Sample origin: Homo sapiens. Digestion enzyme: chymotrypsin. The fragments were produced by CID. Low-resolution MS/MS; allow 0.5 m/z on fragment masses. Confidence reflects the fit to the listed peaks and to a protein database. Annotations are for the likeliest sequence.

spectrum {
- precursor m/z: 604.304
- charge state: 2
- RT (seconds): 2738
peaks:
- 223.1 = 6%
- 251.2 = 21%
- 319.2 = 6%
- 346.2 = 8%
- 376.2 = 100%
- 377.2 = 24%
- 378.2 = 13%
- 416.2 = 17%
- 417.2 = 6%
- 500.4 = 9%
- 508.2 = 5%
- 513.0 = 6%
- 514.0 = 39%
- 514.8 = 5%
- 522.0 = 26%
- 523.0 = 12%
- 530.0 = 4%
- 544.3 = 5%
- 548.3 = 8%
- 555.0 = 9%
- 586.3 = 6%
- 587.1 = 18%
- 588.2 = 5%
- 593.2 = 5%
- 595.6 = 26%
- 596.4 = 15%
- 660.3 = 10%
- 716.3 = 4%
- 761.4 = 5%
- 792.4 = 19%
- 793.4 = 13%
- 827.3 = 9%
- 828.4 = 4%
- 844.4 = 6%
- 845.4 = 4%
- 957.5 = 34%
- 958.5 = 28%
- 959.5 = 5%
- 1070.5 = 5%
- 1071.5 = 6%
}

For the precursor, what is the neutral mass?
1206.593 Da [(m/z − 1.00728) × 2].

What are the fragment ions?
319.2: y2 +HY; 416.2: y3 +P; 716.3: y5 +NW; 844.4: y6 +Q; 957.5: y7 +I; 1070.5: y8 +L; 251.2: b2 +HL; 792.4: b6; 514.0: b8(2+) +PH; 827.3: y6-NH3; 346.2: b3-H2O; 223.1: a2; 595.6: prec-H2O(2+); 417.2: y3+i; 793.4: b6+i; 828.4: y6-NH3+i

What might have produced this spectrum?
HLIQNWPHY
ID confidence: near certain, 99%